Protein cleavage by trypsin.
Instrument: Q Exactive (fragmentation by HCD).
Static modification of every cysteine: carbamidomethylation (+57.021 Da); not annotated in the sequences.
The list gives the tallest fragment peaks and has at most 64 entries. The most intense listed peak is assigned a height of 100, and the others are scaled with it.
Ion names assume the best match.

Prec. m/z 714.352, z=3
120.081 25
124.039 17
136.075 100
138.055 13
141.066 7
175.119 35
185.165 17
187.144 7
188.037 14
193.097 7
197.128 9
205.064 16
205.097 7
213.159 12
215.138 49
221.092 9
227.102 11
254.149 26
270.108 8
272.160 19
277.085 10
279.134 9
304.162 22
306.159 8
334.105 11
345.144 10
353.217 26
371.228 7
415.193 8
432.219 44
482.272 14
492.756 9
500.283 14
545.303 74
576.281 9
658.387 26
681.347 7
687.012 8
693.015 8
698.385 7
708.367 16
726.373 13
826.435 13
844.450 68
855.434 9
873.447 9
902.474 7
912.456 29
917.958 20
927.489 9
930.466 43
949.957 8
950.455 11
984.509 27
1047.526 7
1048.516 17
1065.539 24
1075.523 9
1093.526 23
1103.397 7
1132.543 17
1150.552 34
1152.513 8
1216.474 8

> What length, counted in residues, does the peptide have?
It has 18 residues.

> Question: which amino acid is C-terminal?
Arginine, R.

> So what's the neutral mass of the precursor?
Using (m/z − 1.00728) × 3, the mass is 2140.034 Da.

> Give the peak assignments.
immonium F 120.081 | immonium Y 136.075 | y1 175.119 | internal GY-CO 193.097 | internal GM[Oxidation] 205.064 | internal FG 205.097 | a2 215.138 | internal GY 221.092 | internal PE 227.102 | internal M[Oxidation]E 277.085 | y2 304.162 | internal GM[Oxidation]E 334.105 | y3-NH3 415.193 | y3 432.219 | b4-H2O 482.272 | b4 500.283 | y4 545.303 | y5 658.387 | precursor-CH4SO(3+) 693.015 | y6-NH3 698.385 | b6-H2O 708.367 | b6 726.373 | y7-H2O 826.435 | y7 844.450 | b7-H2O 855.434 | b7 873.447 | a8 902.474 | b8-H2O 912.456 | y16-CH4SO(2+) 917.958 | y8-CH4SO 927.489 | b8 930.466 | y16(2+) 949.957 | y16(2+) isotope 950.455 | y9-CH4SO 984.509 | y9 1048.516 | a9 1065.539 | b9-H2O 1075.523 | b9 1093.526 | b10-H2O 1132.543 | b10 1150.552

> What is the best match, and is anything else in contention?
EITRPEFGYGM[Oxidation]EGLLQER, high, 99%

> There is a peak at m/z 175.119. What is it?
The ion y1 accounts for m/z 175.119: the last residue (R), charge 1+.

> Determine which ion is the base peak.
You are looking at immonium Y at m/z 136.075, which corresponds to the immonium ion of tyrosine.

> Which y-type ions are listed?
y1, y2, y3, y4, y5, y7, y9 and y16.

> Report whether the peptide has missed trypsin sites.
Zero.